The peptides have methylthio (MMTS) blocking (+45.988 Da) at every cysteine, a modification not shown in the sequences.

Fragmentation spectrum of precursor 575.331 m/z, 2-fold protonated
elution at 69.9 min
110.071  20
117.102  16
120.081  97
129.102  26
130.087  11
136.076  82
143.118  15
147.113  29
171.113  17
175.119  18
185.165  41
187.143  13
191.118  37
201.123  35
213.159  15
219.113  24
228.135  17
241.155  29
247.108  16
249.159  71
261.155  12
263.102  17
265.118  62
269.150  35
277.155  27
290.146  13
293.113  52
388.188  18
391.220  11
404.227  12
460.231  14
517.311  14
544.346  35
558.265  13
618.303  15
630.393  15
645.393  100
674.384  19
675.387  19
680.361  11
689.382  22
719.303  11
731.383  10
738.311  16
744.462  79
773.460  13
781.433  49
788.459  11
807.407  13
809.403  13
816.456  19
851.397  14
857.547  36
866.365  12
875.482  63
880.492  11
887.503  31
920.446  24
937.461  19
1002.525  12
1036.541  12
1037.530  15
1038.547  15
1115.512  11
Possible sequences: {"EYIVTGGGLLK": "firm"}
Modified residues: none | Chemical formula: C53H88N12O16 | Explained intensity: 33% | Neutral mass: 1148.647 Da | Order not fixed by the main ion series: E1-Y2, G6-L10
Interpreted peaks:
110.071  20 [?]
117.102  16 [?]
120.081  97 [?]
129.102  26 [y1-H2O+]
130.087  11 [y1-NH3+]
136.076  82 [Y immonium]
143.118  15 [?]
147.113  29 [y1+]
171.113  17 [?]
175.119  18 [?]
185.165  41 [?]
187.143  13 [?]
191.118  37 [?]
201.123  35 [?]
213.159  15 [?]
219.113  24 [?]
228.135  17 [internal-GGL]
241.155  29 [?]
247.108  16 [?]
249.159  71 [?]
261.155  12 [?]
263.102  17 [?]
265.118  62 [a2+]
269.150  35 [?]
277.155  27 [?]
290.146  13 [?]
293.113  52 [b2+]
388.188  18 [b3-H2O+]
391.220  11 [?]
404.227  12 [?]
460.231  14 [?]
517.311  14 [?]
544.346  35 [y6+]
558.265  13 [?]
618.303  15 [?]
630.393  15 [?]
645.393  100 [y7+]
674.384  19 [?]
675.387  19 [?]
680.361  11 [?]
689.382  22 [?]
719.303  11 [?]
731.383  10 [?]
738.311  16 [?]
744.462  79 [y8+]
773.460  13 [?]
781.433  49 [?]
788.459  11 [?]
807.407  13 [?]
809.403  13 [?]
816.456  19 [?]
851.397  14 [?]
857.547  36 [y9+]
866.365  12 [?]
875.482  63 [?]
880.492  11 [?]
887.503  31 [?]
920.446  24 [?]
937.461  19 [?]
1002.525  12 [?]
1036.541  12 [?]
1037.530  15 [?]
1038.547  15 [?]
1115.512  11 [?]
Apparently also in the isolation window: FDAGELITQR/2 at m/z 575.30, with y1+ 175.119, b2+ 263.102, y3+ 404.227, y4+ 517.311, y5+ 630.393, y7+ 816.456, y9+ 1002.525

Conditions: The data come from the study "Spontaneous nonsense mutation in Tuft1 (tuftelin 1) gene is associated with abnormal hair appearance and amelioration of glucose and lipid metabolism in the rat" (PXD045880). Taxonomy: Rattus norvegicus. Sample details: strain: BXH6 recombinant inbred; material: liver; genotype: Tuft1 nonsense mutant. The proteins were cleaved with trypsin. Which instrument and fragmentation? Orbitrap Exploris 480 and HCD.